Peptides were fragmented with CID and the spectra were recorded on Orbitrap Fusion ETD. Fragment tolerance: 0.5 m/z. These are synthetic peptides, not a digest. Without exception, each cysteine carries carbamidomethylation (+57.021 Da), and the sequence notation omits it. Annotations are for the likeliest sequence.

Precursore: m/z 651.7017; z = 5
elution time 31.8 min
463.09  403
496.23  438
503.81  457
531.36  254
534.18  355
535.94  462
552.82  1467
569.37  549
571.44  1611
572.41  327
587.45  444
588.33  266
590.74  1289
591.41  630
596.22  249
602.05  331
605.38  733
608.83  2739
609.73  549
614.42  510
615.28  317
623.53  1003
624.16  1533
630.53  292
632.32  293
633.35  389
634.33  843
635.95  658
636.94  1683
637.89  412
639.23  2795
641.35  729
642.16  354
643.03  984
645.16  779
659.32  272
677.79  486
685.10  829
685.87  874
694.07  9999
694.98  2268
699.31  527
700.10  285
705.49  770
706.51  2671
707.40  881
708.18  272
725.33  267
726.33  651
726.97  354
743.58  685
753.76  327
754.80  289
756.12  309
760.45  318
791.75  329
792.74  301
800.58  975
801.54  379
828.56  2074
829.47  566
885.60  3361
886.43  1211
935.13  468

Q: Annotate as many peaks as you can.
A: b15(3+) = 552.82 | y11(2+) = 571.44 | b16(3+) = 590.74 | y12(2+) = 636.94 | b6 = 659.32 | y13(2+) = 694.07 | b13(2+) = 706.51 | y7 = 725.33 | y15(2+) = 800.58 | b15(2+) = 828.56 | b16(2+) = 885.60

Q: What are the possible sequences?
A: SEHYAAPQLHGYGPM[Oxidation]NVNMAAHHGAGAFFR (prob. 0.95); SEHYAAPQLHGYGPMNVNM[Oxidation]AAHHGAGAFFR (prob. 0.05)
Localization is not certain.